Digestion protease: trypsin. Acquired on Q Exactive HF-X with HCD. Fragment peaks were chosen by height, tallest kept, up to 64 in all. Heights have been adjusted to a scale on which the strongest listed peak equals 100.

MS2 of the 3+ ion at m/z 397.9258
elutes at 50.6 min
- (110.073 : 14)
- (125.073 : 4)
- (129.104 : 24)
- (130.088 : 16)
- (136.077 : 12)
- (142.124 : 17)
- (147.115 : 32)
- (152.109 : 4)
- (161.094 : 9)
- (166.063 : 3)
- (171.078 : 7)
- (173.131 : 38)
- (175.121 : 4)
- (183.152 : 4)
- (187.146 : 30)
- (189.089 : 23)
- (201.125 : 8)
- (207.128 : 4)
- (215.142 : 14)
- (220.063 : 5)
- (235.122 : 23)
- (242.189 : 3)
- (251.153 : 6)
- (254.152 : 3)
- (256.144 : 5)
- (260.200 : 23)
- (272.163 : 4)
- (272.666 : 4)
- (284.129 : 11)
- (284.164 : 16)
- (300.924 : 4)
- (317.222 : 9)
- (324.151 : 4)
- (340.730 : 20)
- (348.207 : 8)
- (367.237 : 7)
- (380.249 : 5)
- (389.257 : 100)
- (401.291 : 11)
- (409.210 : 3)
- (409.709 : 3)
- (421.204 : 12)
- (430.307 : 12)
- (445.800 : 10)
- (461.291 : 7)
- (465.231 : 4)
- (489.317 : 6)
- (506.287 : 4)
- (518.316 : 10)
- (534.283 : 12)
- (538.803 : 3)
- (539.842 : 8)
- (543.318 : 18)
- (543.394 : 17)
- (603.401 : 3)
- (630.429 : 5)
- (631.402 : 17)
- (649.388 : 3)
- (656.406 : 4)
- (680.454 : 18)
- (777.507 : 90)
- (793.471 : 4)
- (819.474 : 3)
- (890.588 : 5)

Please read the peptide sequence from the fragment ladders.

Charge 3+ and m/z 397.9258 put the neutral mass of the precursor at 1190.756 Da.

Stepping through the y ions from the C-terminus, beginning from water plus a proton (19.018):
y1 147.115: +128.097 = K
y2 260.200: +113.085 = L/I
y3 317.222: +57.022 = G
y4 430.307: +113.085 = L/I
y5 543.394: +113.087 = L/I
y6 680.454: +137.060 = H
y7 777.507: +97.053 = P
y8 890.588: +113.081 = L/I
MH+ minus the last y ion: 301.17 = a gap (residues unknown)

From these steps alone: [301.17 Da]LPHLLGLK. Each L may be isoleucine.

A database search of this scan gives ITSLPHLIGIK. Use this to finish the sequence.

301.17: ITS, 301.164 by calculation
Total: 1190.739 Da calculated, 1190.756 Da from the precursor.

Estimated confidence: 0.99
Ion assignments:
- 110.073: immonium H
- 129.104: y1-H2O
- 130.088: y1-NH3
- 147.115: y1
- 161.094: TS-CO internal
- 171.078: TS-H2O internal
- 173.131: SL-CO internal
- 187.146: a2
- 189.089: TS internal
- 201.125: SL internal
- 207.128: PH-CO internal
- 215.142: b2
- 235.122: PH internal
- 242.189: y2-H2O
- 251.153: HL internal
- 260.200: y2
- 284.164: b3-H2O
- 317.222: y3
- 340.730: y6++
- 348.207: LPH internal
- 389.257: y7++
- 430.307: y4
- 445.800: y8++
- 461.291: LPHL internal
- 489.317: y9++
- 518.316: PHLIG internal
- 539.842: y10++
- 543.394: y5
- 631.402: PHLIGI internal
- 680.454: y6
- 777.507: y7
- 890.588: y8